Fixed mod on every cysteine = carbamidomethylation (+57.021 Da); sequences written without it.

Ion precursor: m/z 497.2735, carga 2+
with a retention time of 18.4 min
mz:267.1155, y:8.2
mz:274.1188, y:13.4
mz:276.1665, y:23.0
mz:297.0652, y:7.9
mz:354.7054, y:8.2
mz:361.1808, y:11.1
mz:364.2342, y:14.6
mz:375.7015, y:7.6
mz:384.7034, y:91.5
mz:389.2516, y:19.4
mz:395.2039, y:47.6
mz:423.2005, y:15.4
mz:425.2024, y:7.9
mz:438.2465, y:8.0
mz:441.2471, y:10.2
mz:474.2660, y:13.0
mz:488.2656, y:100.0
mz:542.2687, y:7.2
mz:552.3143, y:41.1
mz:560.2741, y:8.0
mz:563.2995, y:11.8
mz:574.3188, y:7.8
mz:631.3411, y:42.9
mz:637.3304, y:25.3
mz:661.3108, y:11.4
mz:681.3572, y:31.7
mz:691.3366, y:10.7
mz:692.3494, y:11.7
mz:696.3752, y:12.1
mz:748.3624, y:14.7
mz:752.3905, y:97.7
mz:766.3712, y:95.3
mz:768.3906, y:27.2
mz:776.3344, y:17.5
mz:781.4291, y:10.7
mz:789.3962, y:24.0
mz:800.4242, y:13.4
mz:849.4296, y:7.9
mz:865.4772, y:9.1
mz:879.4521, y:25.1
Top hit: QLAEYLTR
Match confidence: almost certain
Mods: none
Error: +3.4 ppm
Cleavages seen: 6 of 7
Observed mass: 992.532 Da
Order not shown by the fragments: T7-R8
Peak assignments: {"488.2656": "p-H2O++", "752.3905": "y6+", "552.3143": "y4+", "681.3572": "y5+", "276.1665": "y2+", "389.2516": "y3+", "865.4772": "y7+", "425.2024": "b4-NH3+"}

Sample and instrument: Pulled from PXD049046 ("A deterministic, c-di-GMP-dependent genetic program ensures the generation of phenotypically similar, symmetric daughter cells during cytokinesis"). Sample organism: Myxococcus xanthus. Recorded for this sample: material: cells; treatment: biotin 100 µM and cephalexin 35 µg/ml; time: 4 h; medium: 1% CTT liquid medium; extract: streptavidin enrichment of biotinylated proteins, on-bead tryptic digest. Enzyme used for proteolysis: trypsin. Fragment spectra were generated by HCD and measured on Orbitrap Exploris 480.